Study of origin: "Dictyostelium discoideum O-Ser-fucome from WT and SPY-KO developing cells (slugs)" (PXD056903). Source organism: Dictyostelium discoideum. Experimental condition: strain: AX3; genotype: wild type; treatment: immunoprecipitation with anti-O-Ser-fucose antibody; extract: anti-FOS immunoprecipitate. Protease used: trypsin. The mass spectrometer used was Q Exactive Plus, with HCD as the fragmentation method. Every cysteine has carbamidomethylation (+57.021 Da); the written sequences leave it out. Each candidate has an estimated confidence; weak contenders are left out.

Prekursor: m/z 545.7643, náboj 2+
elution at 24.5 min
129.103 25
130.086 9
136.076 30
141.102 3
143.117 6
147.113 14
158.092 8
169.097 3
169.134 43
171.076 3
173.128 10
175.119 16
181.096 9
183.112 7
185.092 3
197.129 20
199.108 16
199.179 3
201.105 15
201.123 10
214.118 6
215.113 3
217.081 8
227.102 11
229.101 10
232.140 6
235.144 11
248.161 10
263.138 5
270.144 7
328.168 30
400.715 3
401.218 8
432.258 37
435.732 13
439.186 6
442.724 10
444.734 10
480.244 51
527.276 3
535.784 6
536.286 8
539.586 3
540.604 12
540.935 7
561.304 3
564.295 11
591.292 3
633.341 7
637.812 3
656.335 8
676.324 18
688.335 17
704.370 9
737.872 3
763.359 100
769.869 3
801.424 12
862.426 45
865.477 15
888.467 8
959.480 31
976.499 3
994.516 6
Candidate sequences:
  MPVSEDSLGR	99%
Share of listed intensity explained: 55%
Stretches of unproven order: E5-D6, S7-L8
Ions assigned: y7 at 763.359, y9(2+) at 480.244, y8 at 862.426, PV-28 internal at 169.134, y4 at 432.258, y9 at 959.480, b3 at 328.168, PV internal at 197.129, y6 at 676.324, y1 at 175.119, a2 at 201.105, SL internal at 201.123, SL-28 internal at 173.128, b2 at 229.101, y1-17 at 158.092, SE internal at 217.081, SL-18 internal at 183.112, y2 at 232.140, y2-17 at 215.113